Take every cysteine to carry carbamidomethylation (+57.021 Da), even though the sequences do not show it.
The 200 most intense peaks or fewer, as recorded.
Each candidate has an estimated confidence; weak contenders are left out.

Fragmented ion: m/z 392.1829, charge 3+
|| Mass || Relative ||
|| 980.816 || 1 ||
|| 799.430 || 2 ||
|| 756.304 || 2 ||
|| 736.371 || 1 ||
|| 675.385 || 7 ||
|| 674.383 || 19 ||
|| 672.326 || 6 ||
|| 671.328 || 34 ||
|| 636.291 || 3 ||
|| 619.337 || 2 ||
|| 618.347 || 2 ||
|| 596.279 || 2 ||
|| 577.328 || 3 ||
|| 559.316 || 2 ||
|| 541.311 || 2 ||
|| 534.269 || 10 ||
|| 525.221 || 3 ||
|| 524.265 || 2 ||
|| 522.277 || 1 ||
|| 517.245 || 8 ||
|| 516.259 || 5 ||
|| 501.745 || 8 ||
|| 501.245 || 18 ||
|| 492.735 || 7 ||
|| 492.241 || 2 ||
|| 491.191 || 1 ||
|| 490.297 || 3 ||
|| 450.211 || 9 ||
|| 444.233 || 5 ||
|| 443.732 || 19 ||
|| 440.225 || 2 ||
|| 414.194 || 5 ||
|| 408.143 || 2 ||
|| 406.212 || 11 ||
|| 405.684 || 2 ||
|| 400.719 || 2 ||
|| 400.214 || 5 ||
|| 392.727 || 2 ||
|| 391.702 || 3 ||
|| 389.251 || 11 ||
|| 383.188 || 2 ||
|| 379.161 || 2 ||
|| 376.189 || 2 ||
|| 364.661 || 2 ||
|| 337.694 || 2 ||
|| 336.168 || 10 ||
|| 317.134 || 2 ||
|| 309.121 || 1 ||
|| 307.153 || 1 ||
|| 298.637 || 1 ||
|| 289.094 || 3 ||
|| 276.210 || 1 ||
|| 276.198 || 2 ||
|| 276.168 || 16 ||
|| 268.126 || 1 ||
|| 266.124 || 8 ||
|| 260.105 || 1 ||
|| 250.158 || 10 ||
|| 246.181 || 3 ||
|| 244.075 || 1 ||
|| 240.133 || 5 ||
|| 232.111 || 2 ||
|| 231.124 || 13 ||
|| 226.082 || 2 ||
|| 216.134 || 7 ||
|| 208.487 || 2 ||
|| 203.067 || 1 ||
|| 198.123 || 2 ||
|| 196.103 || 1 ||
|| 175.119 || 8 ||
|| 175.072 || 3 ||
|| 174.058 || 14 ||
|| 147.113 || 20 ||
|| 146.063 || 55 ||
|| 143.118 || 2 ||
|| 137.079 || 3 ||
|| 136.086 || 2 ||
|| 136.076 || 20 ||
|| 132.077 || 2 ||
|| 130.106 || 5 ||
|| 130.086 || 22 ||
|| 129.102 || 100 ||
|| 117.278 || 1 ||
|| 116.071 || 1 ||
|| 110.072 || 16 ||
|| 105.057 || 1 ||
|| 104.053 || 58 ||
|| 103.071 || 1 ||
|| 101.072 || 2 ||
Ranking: {"[+42.0106]-MDSKHQCVK": "99%"}
PTMs: acetylation on the N-terminus | Theoretical neutral mass: 1173.5271 Da | Precursor error: -0.2 ppm | Cleavages seen: 8 of 8 | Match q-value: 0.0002 | Source protein: Aldo-keto reductase family 1 member C3 (AKR1C3, P42330)
Marked peaks:
129.102 → y1-H2O
104.053 → M immonium
146.063 → a1
671.328 → y5
130.086 → y1-NH3
147.113 → y1
443.732 → y7 2+
501.245 → y8 2+
110.072 → H immonium
174.058 → b1
406.212 → y3
336.168 → y5 2+
534.269 → y4
517.245 → y4-NH3
266.124 → internal-HQ
501.745 → y8 2+ isotope
216.134 → internal-SK
492.735 → y8-NH3 2+
672.326 → y5 isotope
516.259 → y4-H2O
400.214 → y6 2+
444.233 → y7 2+ isotope
130.106 → y1-H2O isotope
246.181 → y2
525.221 → internal-HQCV
175.072 → internal-DS-CO
289.094 → internal-QC
492.241 → y8-H2O 2+
232.111 → internal-CV-CO
198.123 → internal-SK-H2O
799.430 → y6
400.719 → y6 2+ isotope
101.072 → Q immonium
260.105 → internal-CV
105.057 → M immonium isotope
203.067 → internal-DS

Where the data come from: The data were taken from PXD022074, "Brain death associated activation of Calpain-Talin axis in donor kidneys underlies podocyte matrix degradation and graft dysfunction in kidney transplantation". Taxonomy: Homo sapiens. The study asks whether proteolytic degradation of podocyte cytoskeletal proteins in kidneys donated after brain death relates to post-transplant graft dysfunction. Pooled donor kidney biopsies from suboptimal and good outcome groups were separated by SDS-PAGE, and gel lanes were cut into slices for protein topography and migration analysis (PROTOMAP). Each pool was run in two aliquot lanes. Sample details: run type: fraction series; material: kidney cortex biopsy, pooled; fraction: gel slice 16. Digestion protease: trypsin. The mass spectrometer used for acquisition was Q Exactive HF.